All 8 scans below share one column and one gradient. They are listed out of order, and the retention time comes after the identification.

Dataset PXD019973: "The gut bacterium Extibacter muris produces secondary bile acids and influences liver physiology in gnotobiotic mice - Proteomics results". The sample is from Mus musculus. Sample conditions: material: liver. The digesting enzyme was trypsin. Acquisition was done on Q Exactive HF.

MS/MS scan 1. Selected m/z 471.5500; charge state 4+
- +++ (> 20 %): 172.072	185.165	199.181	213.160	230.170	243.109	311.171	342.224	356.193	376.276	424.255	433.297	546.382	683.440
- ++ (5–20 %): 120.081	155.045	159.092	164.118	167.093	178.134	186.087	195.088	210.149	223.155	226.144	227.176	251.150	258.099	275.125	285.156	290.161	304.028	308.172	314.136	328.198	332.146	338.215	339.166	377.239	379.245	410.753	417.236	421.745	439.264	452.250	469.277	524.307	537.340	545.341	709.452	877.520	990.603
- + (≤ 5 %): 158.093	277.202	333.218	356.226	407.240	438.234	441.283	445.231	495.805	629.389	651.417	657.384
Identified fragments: 376.276 y(1) +K(+229.16) | 433.297 y(2) +G | 546.382 y(3) +L | 683.440 y(4) +H | 342.224 y(4)^2 | 410.753 y(5)^2 +H | 877.520 y(6) +G | 439.264 y(6)^2 | 990.603 y(7) +L | 495.805 y(7)^2 | 545.341 y(8)^2 +V | 651.417 y(10)^2 +VI | 227.176 b(2) +LL | 469.277 b(5) +GNA | 452.250 b(5)-17 | 199.181 a(2) | 441.283 a(5) | 243.109 int(GNA) | 285.156 int(LGN) | 308.172 int(LGH) | 332.146 int(GHH) | 356.193 int(LGNA) | 407.240 int(VLGH) | 445.231 int(LGHH) | 230.170 tag ion
Candidate: LLGNAIVIVLGHHLGK(+229.16)
Confidence in the match: 99%
Eluted at 85.1 min

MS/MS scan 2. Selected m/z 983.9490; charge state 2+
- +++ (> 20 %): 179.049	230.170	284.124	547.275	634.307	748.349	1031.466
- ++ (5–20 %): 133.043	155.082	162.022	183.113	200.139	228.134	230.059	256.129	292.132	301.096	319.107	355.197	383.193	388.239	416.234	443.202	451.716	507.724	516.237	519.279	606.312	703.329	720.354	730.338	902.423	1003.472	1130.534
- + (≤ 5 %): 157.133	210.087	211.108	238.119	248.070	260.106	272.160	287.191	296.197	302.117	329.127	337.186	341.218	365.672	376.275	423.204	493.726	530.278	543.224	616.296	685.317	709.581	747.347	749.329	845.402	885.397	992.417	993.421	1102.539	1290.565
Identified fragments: 179.049 y(1) +C(+57.02) | 292.132 y(2) +L | 287.191 b(1) +(+229.16)-G | 416.234 b(2) +E | 547.275 b(3) +M | 634.307 b(4) +S | 748.349 b(5) +N | 845.402 b(6) +P | 902.423 b(7) +G | 1031.466 b(8) +E | 1130.534 b(9) +V | 1290.565 b(10) +C(+57.02) | 616.296 b(4)-18 | 730.338 b(5)-18 | 885.397 b(7)-17 | 388.239 a(2) | 519.279 a(3) | 606.312 a(4) | 720.354 a(5) | 1003.472 a(8) | 1102.539 a(9) | 155.082 int(PG) | 200.139 int(LN-28) | 228.134 int(LN) | 230.059 int(C(+57.02)S-18) | 248.070 int(C(+57.02)S) | 260.106 int(VC(+57.02)) | 272.160 int(SAL) | 284.124 int(PGE) | 301.096 int(C(+57.02)SA-18) | 319.107 int(C(+57.02)SA) | 341.218 int(LNL) | 383.193 int(PGEV) | 543.224 int(PGEVC(+57.02)) | 133.043 immonium C(cam) | 230.170 tag ion
Candidate: (+229.16)-GEMSNPGEVC(+57.02)SALNLC(+57.02)
Confidence in the match: 99%
Eluted at 86.0 min

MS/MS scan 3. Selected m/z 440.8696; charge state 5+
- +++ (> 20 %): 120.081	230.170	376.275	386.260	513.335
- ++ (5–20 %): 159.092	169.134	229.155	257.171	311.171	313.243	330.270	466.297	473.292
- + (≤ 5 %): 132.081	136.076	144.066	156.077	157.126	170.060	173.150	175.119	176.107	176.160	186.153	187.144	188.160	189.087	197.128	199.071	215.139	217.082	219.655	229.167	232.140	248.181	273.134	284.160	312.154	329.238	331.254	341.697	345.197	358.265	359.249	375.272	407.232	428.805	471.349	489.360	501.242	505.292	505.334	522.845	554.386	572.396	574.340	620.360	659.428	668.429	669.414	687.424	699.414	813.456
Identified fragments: 376.275 y(1) +K(+229.16) | 513.335 y(2) +H | 257.171 y(2)^2 | 699.414 y(3) +W | 813.456 y(4) +N | 407.232 y(4)^2 | 505.292 y(6)^2 +PV | 505.334 b(2) +FK(+229.16) | 620.360 b(3) +D | 358.265 y(1)-18 | 359.249 y(1)-17 | 341.697 y(3)-17^2 | 311.171 int(PVN) | 554.386 int(K(+229.16)PV) | 572.396 int(TIK(+229.16)) | 574.340 int(K(+229.16)DT) | 668.429 int(K(+229.16)PVN) | 687.424 int(K(+229.16)DTI) | 120.081 immonium F | 159.092 immonium W | 230.170 tag ion
Candidate: FK(+229.16)DTIK(+229.16)PVNWHK(+229.16)
Confidence in the match: 99%
Eluted at 53.2 min

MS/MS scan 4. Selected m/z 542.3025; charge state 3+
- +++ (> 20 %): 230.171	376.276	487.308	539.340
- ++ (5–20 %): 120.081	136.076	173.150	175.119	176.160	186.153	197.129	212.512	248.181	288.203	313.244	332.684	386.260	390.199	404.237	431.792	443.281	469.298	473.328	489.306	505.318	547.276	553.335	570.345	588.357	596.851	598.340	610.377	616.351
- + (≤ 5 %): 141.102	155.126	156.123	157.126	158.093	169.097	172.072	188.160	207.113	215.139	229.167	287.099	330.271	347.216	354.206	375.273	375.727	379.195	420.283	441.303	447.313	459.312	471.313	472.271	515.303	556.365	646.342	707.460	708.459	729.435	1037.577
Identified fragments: 376.276 y(1) +K(+229.16) | 539.340 y(2) +Y | 610.377 y(3) +A | 487.308 b(2) +EK(+229.16) | 616.351 b(3) +E | 729.435 b(4) +L | 469.298 b(2)-18 | 598.340 b(3)-18 | 459.312 a(2) | 588.357 a(3) | 287.099 int(GND) | 136.076 immonium Y | 230.171 tag ion
Candidate: EK(+229.16)ELGNDAYK(+229.16)
Confidence in the match: 99%
Eluted at 41.0 min

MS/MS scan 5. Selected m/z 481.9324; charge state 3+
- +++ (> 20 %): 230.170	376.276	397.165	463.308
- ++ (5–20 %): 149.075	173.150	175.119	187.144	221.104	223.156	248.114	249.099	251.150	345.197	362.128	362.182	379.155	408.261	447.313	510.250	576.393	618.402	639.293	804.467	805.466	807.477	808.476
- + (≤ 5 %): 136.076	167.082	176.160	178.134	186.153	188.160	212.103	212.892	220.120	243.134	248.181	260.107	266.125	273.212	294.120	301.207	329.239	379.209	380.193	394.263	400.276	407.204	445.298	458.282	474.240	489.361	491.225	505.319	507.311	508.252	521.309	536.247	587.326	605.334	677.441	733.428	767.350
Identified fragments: 376.276 y(1) +K(+229.16) | 463.308 y(2) +S | 576.393 y(3) +L | 677.441 y(4) +T | 260.107 b(2) +MQ | 397.165 b(3) +H | 510.250 b(4) +L | 639.293 b(5) +E | 767.350 b(6) +Q | 445.298 y(2)-18 | 223.156 y(2)-18^2 | 379.155 b(3)-18 | 243.134 int(LE) | 251.150 int(HL) | 266.125 int(QH) | 362.182 int(HLE-18) | 379.209 int(QHL) | 380.193 int(HLE) | 508.252 int(QHLE) | 230.170 tag ion
Candidate: MQHLEQTLSK(+229.16)
Confidence in the match: 99%
Eluted at 40.5 min

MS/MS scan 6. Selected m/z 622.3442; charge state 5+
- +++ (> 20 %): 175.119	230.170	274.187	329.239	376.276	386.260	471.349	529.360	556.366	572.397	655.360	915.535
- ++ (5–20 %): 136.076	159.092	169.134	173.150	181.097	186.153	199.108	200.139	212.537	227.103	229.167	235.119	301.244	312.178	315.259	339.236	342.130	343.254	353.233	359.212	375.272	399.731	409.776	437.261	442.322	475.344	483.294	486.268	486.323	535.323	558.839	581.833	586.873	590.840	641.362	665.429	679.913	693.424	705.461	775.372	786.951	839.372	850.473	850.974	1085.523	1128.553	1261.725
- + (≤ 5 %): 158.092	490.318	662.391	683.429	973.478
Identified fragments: 376.276 y(1) +K(+229.16) | 475.344 y(2) +V | 572.397 y(3) +P | 529.360 y(5)^2 +K(+229.16)Q | 586.873 y(6)^2 +D | 679.913 y(7)^2 +W | 850.473 y(10)^2 +PED | 471.349 b(2) +IK(+229.16) | 705.461 b(4) +PH | 353.233 b(4)^2 | 409.776 b(5)^2 +L | 483.294 b(6)^2 +M(+15.99) | 590.840 b(8)^2 +SQ | 655.360 b(9)^2 +E | 683.429 y(4)-17 | 581.833 b(8)-18^2 | 342.130 int(PED) | 159.092 immonium W | 230.170 tag ion | 850.974 y(10)^2 isotope
Candidate: IK(+229.16)PHLM(+15.99)SQEVPEDWDK(+229.16)QPVK(+229.16)
Confidence in the match: 90%
Eluted at 56.9 min

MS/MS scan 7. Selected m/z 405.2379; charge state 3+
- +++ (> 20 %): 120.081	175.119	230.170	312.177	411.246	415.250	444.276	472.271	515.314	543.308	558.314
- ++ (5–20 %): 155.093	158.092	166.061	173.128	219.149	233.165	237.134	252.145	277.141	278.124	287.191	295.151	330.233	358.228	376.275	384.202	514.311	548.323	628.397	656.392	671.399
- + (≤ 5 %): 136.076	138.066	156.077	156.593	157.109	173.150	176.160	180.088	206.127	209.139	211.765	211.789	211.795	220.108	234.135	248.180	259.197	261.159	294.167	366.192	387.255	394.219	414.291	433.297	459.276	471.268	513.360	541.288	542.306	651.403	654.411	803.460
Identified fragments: 175.119 y(1) +R | 312.177 y(2) +H | 156.593 y(2)^2 | 411.246 y(3) +V | 206.127 y(3)^2 | 558.314 y(4) +F | 671.399 y(5) +L | 287.191 b(1) +(+229.16)-G | 358.228 b(2) +A | 415.250 b(3) +G | 472.271 b(4) +G | 543.308 b(5) +A | 656.392 b(6) +L | 803.460 b(7) +F | 157.109 y(1)-18 | 158.092 y(1)-17 | 294.167 y(2)-18 | 295.151 y(2)-17 | 394.219 y(3)-17 | 541.288 y(4)-17 | 259.197 a(1) | 330.233 a(2) | 387.255 a(3) | 444.276 a(4) | 515.314 a(5) | 628.397 a(6) | 209.139 int(VH-28) | 233.165 int(LF-28) | 237.134 int(VH) | 261.159 int(LF) | 384.202 int(FVH) | 120.081 immonium F | 230.170 tag ion
Candidate: (+229.16)-GAGGALFVHR
Confidence in the match: 99%
Eluted at 43.4 min

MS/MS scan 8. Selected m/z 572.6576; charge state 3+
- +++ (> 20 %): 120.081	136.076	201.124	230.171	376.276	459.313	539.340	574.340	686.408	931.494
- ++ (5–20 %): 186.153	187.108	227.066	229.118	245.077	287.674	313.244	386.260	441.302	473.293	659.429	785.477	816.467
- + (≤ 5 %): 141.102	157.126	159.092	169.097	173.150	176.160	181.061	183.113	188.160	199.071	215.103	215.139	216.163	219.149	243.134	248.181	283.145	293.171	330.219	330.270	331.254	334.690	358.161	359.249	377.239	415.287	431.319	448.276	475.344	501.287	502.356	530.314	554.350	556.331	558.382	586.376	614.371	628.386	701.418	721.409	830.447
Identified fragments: 376.276 y(1) +K(+229.16) | 539.340 y(2) +Y | 686.408 y(3) +F | 785.477 y(4) +V | 459.313 b(2) +TK(+229.16) | 574.340 b(3) +D | 287.674 b(3)^2 | 816.467 b(5) +IE | 931.494 b(6) +D | 359.249 y(1)-17 | 441.302 b(2)-18 | 556.331 b(3)-18 | 431.319 a(2) | 187.108 int(DV-28) | 201.124 int(DI-28) | 215.103 int(DV) | 215.139 int(IE-28) | 227.066 int(ED-18) | 229.118 int(DI) | 243.134 int(IE) | 245.077 int(ED) | 358.161 int(DIE) | 473.293 int(K(+229.16)D) | 586.376 int(K(+229.16)DI) | 120.081 immonium F | 136.076 immonium Y | 230.171 tag ion
Candidate: TK(+229.16)DIEDVFYK(+229.16)
Confidence in the match: 99%
Eluted at 69.0 min